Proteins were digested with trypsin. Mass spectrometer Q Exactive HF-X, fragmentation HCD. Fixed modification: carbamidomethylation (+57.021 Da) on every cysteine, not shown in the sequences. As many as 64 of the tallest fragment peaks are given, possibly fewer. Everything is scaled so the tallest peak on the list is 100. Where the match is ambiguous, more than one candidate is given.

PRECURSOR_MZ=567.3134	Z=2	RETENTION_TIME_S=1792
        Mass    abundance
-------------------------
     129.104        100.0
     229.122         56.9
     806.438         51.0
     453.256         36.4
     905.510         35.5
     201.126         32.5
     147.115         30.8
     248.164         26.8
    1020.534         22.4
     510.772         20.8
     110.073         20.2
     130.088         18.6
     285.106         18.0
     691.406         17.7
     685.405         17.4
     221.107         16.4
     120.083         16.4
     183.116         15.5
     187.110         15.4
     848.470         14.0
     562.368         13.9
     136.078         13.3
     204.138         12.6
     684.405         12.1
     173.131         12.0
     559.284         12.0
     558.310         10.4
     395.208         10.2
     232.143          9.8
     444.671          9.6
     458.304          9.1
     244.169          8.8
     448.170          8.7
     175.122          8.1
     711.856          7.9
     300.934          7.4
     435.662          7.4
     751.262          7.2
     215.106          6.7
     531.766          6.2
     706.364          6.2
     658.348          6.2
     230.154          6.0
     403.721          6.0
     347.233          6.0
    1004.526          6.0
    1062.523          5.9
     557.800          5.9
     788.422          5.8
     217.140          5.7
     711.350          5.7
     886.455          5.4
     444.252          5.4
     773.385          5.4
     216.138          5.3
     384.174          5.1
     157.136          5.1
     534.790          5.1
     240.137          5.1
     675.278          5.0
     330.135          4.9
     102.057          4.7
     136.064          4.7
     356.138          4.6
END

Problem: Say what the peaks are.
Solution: y1-H2O at 129.104 | b2 at 229.122 | y7 at 806.438 | y8++ at 453.256 | y8 at 905.510 | a2 at 201.126 | y1 at 147.115 | y2 at 248.164 | y9 at 1020.534 | y9++ at 510.772 | y1-NH3 at 130.088 | y6 at 691.406 | internal DV-CO at 187.110 | y5 at 562.368 | parent-H2O++ at 558.310 | y7-NH3++ at 395.208 | y4-NH3 at 458.304 | internal DV at 215.106 | y2-H2O at 230.154 | y7++ at 403.721 | y3 at 347.233 | y7-H2O at 788.422 | b8 at 886.455 | y8-H2O++ at 444.252 | internal SK at 216.138 | internal DVD at 330.135 | immonium E at 102.057

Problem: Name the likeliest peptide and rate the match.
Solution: {"LDVDESKVTK": "99%"}

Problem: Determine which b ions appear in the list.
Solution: b2 and b8.

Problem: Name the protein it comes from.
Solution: Acyl carrier protein (acpA, A0A1D2KVW7, Brochothrix thermosphacta), residues 17 to 26.